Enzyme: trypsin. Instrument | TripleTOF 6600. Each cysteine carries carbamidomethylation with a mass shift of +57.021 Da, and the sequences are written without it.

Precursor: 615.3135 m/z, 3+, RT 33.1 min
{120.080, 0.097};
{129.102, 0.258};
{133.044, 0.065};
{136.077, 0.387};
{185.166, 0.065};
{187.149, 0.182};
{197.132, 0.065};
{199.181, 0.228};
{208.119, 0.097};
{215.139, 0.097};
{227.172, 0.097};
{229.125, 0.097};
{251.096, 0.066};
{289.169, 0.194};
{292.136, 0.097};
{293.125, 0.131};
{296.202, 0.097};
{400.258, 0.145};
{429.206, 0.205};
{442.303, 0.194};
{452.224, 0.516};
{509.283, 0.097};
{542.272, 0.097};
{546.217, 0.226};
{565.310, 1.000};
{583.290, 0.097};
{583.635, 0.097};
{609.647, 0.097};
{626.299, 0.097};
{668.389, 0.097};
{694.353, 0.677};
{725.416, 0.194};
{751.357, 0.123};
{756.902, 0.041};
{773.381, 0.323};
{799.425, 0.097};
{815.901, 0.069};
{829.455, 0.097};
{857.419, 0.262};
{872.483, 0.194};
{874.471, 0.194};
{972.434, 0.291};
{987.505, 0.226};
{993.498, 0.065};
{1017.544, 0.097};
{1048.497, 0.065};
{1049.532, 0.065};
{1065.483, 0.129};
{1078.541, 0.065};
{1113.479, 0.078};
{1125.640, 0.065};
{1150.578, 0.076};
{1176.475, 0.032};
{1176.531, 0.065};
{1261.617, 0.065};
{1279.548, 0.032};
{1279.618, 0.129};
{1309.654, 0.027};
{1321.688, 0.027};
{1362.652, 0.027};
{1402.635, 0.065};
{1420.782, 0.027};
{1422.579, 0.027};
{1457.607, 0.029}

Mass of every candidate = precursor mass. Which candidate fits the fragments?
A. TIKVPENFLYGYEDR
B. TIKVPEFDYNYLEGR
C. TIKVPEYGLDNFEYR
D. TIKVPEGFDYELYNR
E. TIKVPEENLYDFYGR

D
The matched b and y ions number 6 for A, 6 for B, 6 for C, 17 for D and 7 for E.

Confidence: 99%
Fragment matches: 452.22: y3, 565.31: y4, 694.35: y5, 857.42: y6, 429.21: y6(2+), 972.43: y7, 1176.53: y9, 1402.64: y11, 751.36: y12(2+), 215.14: b2, 442.30: b4, 668.39: b6, 725.42: b7, 872.48: b8, 987.51: b9, 1150.58: b10, 1279.62: b11, 197.13: b2-H2O, 1261.62: b11-H2O, 609.65: precursor-NH3(3+), 546.22: internal-PEGFD, 120.08: imm(F), 136.08: imm(Y)